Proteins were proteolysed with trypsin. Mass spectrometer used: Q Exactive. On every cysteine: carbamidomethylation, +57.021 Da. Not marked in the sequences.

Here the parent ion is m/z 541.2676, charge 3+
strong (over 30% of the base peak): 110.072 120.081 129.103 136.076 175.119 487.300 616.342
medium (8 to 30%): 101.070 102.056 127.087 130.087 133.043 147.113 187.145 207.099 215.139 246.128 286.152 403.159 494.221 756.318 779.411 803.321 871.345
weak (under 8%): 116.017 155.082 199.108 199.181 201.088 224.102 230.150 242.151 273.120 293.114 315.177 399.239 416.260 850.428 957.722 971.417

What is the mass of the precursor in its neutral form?
Take the m/z, subtract 1.00728, multiply what remains by 3, and you get 1620.781 Da.

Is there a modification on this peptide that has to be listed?
No modification to report.

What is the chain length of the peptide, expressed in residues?
It has 14 residues.

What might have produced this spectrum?
SNAELQEAYEALQR (confidence 0.99)

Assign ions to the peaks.
| m/z | ion |
|---|---|
| 136.076 | imm. Y |
| 175.119 | y1 |
| 616.342 | y5 |
| 487.300 | y4 |
| 779.411 | y6 |
| 102.056 | imm. E |
| 101.070 | imm. Q |
| 286.152 | y2-NH3 |
| 273.120 | b3 |
| 416.260 | y3 |
| 399.239 | y3-NH3 |

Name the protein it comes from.
Methyl-accepting chemotaxis protein signaling domain protein (TPHV1_220005, A0A0B7GYZ0, Treponema phagedenis), residues 431 to 444; number of other genes with the same peptide: 1.

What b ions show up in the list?
b3.

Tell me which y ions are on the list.
y1, y3, y4, y5 and y6.

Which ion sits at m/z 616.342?
m/z 616.342 is identified as y5, representing the last 5 residues (EALQR), charge 1+.